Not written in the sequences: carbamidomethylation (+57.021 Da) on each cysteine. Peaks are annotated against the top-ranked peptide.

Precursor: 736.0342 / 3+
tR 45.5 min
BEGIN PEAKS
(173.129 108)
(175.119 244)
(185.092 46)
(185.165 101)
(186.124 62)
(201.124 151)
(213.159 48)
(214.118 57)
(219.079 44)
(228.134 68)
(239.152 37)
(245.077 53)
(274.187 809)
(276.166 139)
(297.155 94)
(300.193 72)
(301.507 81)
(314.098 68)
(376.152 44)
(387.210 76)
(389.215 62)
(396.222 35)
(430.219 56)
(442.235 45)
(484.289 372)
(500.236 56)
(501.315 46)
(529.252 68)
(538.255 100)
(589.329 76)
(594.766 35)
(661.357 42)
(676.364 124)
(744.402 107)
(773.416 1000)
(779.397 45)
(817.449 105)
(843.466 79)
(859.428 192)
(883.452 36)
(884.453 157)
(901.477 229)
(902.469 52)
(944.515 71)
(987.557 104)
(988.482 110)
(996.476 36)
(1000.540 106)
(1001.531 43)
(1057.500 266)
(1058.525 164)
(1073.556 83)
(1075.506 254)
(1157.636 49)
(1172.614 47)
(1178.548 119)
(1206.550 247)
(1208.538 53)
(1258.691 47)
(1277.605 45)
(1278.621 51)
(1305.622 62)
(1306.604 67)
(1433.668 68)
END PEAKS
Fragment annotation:
173.129 int(SI-CO)
175.119 y1
185.092 int(PS)
201.124 int(SI)
219.079 int(SM)
228.134 int(VQ)
239.152 b2-NH3
245.077 int(DE)
274.187 y2
376.152 int(DPY)
387.210 y7++
389.215 y3
430.219 b7++
442.235 y8-H2O++
484.289 b4
500.236 int(PSSID)
529.252 b9-H2O++
538.255 b9++
589.329 y5
594.766 b10-H2O++
676.364 y6
744.402 b6
773.416 y7
859.428 b7
883.452 y8-H2O
884.453 y8-NH3
901.477 y8
988.482 b8
1000.540 y9
1057.500 b9-H2O
1075.506 b9
1178.548 a10
1206.550 b10
1305.622 b11
1433.668 b12
Candidate sequences:
#1 VRIDPYDESMVQPSSIDVR [high]
PTMs: none
Molecular formula: C94H152N26O33S
Monoisotopic mass: 2205.0736 Da
Error: +3.3 ppm
Intensity explained: 74%
Backbone bonds with an ion: 13 of 18
From protein: dCTP deaminase, dUMP-forming (dcd, A0ABY6ICH6)
Organism: Streptomyces peucetius
Order not fixed by the main ion series: V1-D4, P5-Y6, S15-I16

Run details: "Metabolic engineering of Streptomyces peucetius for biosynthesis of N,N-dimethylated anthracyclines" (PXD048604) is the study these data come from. This sample is of Streptomyces peucetius subsp. caesius origin. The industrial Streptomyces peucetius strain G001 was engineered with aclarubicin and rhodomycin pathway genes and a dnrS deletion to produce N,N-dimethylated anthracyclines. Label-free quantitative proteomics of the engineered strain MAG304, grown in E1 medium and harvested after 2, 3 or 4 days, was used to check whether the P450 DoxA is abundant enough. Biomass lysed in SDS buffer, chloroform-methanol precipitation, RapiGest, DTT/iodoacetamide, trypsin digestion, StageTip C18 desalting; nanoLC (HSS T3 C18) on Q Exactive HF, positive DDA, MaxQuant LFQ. Proteins were subjected to digestion with trypsin. Data were collected with HCD fragmentation on Q Exactive HF.